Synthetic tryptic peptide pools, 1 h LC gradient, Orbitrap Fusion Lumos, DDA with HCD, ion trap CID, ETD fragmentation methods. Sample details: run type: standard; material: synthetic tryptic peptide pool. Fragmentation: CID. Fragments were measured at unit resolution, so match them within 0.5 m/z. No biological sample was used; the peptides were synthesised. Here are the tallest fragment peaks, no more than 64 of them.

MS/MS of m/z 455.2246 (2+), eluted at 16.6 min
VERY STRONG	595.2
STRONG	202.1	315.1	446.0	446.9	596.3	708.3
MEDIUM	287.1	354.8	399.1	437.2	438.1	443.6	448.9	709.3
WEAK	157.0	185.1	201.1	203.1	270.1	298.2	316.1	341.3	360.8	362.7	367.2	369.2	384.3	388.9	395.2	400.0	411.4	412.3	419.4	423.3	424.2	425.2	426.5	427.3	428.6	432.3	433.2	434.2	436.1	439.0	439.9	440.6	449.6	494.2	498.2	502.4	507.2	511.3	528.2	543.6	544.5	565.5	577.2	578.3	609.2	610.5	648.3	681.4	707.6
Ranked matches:
* SNLPVHQD (99%)
Mods: none
Calculated monoisotopic mass: 908.4352 Da
Intensity explained: 65%
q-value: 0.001
Measured neutral mass: 908.435 Da
Peptide ends: one end was not made by the enzyme
Fragment ions:
399.1 → y3
498.2 → y4
595.2 → y5
708.3 → y6
354.8 → y6++
202.1 → b2
315.1 → b3
511.3 → b5
648.3 → b6
185.1 → b2-NH3
494.2 → b5-NH3
287.1 → a3
446.0 → p-H2O++
400.0 → y3 M+1
596.3 → y5 M+1
709.3 → y6 M+1